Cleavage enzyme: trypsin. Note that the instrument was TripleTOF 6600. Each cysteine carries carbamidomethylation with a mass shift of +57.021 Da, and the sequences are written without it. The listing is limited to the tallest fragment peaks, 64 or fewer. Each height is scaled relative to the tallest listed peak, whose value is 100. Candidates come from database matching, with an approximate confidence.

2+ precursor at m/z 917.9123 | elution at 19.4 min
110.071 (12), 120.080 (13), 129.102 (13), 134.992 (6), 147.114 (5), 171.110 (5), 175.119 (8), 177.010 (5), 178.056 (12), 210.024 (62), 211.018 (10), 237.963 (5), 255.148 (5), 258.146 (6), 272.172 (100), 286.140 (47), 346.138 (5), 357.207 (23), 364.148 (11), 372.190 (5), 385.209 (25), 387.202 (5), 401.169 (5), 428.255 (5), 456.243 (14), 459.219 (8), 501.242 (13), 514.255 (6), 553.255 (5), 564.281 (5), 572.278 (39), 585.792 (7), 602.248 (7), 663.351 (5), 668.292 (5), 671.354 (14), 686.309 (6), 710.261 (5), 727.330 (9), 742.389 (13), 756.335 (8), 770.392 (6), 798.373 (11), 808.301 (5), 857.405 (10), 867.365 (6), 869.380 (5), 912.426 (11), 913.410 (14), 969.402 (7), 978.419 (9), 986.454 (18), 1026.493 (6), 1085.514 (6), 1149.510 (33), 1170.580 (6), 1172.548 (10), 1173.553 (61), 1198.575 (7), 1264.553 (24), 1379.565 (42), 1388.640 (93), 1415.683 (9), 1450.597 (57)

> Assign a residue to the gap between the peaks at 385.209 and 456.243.
A residue mass of 71.037, that of alanine (A), matches the observed gap of 71.034.

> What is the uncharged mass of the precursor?
By the relation M = (m/z − 1.00728) × 2, M is 1833.810 Da.

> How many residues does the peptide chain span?
17 residues in total.

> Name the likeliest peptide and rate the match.
GDIVADDYEDAVANDPR
Probability: 99%
Alternatives: none

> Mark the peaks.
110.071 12 unknown
120.080 13 unknown
129.102 13 unknown
134.992 6 unknown
147.114 5 unknown
171.110 5 unknown
175.119 8 y1
177.010 5 unknown
178.056 12 unknown
210.024 62 unknown
211.018 10 unknown
237.963 5 unknown
255.148 5 y2-NH3
258.146 6 a3
272.172 100 y2
286.140 47 b3
346.138 5 unknown
357.207 23 unknown
364.148 11 unknown
372.190 5 unknown
385.209 25 b4
387.202 5 y3
401.169 5 int VADD
428.255 5 unknown
456.243 14 b5
459.219 8 unknown
501.242 13 y4
514.255 6 unknown
553.255 5 b6-H2O
564.281 5 unknown
572.278 39 y5
585.792 7 unknown
602.248 7 unknown
663.351 5 unknown
668.292 5 b7-H2O
671.354 14 y6
686.309 6 b7
710.261 5 unknown
727.330 9 unknown
742.389 13 y7
756.335 8 unknown
770.392 6 unknown
798.373 11 unknown
808.301 5 unknown
857.405 10 y8
867.365 6 unknown
869.380 5 unknown
912.426 11 unknown
913.410 14 unknown
969.402 7 unknown
978.419 9 b9
986.454 18 y9
1026.493 6 unknown
1085.514 6 unknown
1149.510 33 y10
1170.580 6 unknown
1172.548 10 unknown
1173.553 61 unknown
1198.575 7 unknown
1264.553 24 y11
1379.565 42 y12
1388.640 93 unknown
1415.683 9 unknown
1450.597 57 y13